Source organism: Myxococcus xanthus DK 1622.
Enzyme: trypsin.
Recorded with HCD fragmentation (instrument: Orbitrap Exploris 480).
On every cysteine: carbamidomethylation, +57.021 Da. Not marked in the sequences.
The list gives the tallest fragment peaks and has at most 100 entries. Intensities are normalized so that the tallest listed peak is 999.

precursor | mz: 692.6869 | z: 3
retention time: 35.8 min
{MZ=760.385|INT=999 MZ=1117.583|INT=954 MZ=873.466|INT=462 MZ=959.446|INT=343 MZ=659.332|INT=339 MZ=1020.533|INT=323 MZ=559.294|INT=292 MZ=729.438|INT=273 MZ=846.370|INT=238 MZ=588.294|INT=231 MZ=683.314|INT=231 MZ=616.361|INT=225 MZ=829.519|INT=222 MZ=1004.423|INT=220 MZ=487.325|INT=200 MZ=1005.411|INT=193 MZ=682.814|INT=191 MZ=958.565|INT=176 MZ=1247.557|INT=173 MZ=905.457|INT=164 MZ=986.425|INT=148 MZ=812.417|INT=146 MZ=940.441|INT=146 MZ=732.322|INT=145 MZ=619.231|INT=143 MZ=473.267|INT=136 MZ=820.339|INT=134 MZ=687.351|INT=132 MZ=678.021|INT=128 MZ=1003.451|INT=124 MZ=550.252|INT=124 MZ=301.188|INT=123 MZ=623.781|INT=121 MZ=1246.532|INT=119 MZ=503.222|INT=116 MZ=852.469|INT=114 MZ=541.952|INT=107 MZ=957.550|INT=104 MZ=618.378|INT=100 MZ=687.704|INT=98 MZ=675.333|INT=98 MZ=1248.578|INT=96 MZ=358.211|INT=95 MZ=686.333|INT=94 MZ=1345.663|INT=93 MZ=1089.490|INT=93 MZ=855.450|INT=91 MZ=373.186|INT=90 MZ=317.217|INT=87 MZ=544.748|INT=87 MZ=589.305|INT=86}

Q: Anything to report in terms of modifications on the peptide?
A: Nope.

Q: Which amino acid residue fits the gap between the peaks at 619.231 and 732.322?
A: The residue mass of leucine or isoleucine (L/I) is 113.084, which matches the gap of 113.091.

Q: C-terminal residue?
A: The residue is lysine (K).

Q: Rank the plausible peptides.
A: AAMETDINLPFLTADATGPK
P(correct): 90%

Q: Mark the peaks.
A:
* 301.19 = y3
* 358.21 = internal LPF
* 473.27 = y5
* 559.29 = y11^2
* 588.29 = y6
* 619.23 = b6
* 659.33 = y7
* 732.32 = b7
* 760.39 = y8
* 846.37 = b8
* 855.45 = y9-H2O
* 873.47 = y9
* 959.45 = b9
* 1020.53 = y10
* 1117.58 = y11

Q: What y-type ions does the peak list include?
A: y3, y5, y6, y7, y8, y9, y10 and y11.

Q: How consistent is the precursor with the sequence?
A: Theory gives m/z 692.6821; the error is then +6.9 ppm.

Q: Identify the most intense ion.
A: The ion observed at m/z 760.385 is y8. It represents the last 8 residues (TADATGPK), charge 1+.